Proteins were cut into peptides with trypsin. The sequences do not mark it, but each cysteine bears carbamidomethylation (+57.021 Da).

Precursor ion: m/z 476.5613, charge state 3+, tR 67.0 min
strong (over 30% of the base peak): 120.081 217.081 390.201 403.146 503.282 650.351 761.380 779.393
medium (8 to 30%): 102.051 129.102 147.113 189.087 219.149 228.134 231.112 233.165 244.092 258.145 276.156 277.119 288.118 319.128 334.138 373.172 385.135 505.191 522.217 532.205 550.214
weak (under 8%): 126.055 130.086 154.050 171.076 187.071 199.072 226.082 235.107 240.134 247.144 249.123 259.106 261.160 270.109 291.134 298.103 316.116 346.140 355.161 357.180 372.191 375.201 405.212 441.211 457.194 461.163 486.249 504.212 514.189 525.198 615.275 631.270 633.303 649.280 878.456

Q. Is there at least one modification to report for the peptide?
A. None to report.

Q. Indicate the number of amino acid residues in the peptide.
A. 12 amino acid residues.

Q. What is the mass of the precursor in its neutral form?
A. That works out to 1426.662 Da: (m/z − 1.00728) × 3.

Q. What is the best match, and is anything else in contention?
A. SEADFVEFLNEK
How sure: high, 99%

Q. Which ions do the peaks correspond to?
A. 120.081 F immonium, 129.102 y1-18, 130.086 y1-17, 147.113 y1, 187.071 internal AD, 189.087 a2, 199.072 b2-18, 217.081 b2, 219.149 internal FV-28, 226.082 internal NE-18, 228.134 internal LN, 233.165 internal FL-28, 244.092 internal NE, 247.144 internal FV, 249.123 internal EF-28, 258.145 y2-18, 259.106 internal EF-18, 261.160 internal FL, 270.109 b3-18, 276.156 y2, 277.119 internal EF, 288.118 b3, 298.103 internal EAD-18, 316.116 internal EAD, 334.138 internal ADF, 372.191 y3-18, 373.172 y3-17, 375.201 internal FLN, 385.135 b4-18, 390.201 y3, 403.146 b4, 503.282 y4, 522.217 a5, 532.205 b5-18, 550.214 b5, 631.270 b6-18, 649.280 b6, 650.351 y5, 761.380 y6-18, 779.393 y6, 878.456 y7